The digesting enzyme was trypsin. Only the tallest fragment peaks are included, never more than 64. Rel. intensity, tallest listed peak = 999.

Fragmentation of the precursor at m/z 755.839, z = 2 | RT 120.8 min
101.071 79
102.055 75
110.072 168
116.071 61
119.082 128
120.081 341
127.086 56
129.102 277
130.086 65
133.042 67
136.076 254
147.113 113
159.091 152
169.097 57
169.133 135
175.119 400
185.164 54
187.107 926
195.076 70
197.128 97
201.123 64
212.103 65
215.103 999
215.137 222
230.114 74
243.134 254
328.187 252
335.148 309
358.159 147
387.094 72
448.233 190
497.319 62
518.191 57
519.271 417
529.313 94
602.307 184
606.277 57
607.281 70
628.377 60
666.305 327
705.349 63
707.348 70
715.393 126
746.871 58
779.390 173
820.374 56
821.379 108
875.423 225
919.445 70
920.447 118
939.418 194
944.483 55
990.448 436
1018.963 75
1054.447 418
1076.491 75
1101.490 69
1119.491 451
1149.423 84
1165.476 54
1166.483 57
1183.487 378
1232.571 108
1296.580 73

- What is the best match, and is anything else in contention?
  DVIEDC[+57.0215]LM[+15.9949]ALC[+57.0215]R
Conf.: 0.99
Alternative assignments: none close

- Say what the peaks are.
  y1+ 175.119
y2+ 335.148
y3+ 448.233
y4+ 519.271
y5+ 666.305
y6+ 779.390
y7+ 939.418
y8+ 1054.447
y9+ 1183.487
y10+ 1296.580
b2+ 215.103
b3+ 328.187
y5-CH4SO+ 602.307
y6-CH4SO+ 715.393
y7-CH4SO+ 875.423
y8-CH4SO+ 990.448
y9-CH4SO+ 1119.491
y9-H2O+ 1165.476
y10-CH4SO+ 1232.571
a2+ 187.107
IE-CO internal 215.137
IE internal 243.134
IED internal 358.159
IEDC[+57.0215] internal 518.191
immonium E 102.055
immonium C(cam) 133.042
y9-H2O+ 13C 1166.483

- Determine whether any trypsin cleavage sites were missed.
  Missed sites: 0.

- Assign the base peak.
  m/z 215.103 is b2+: the first 2 residues (DV), charge 1+.

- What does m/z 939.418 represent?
  m/z 939.418 is due to y7+, that is, the last 7 residues (CLMALCR), charge 1+.

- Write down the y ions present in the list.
  y1, y2, y3, y4, y5, y6, y7, y8, y9 and y10.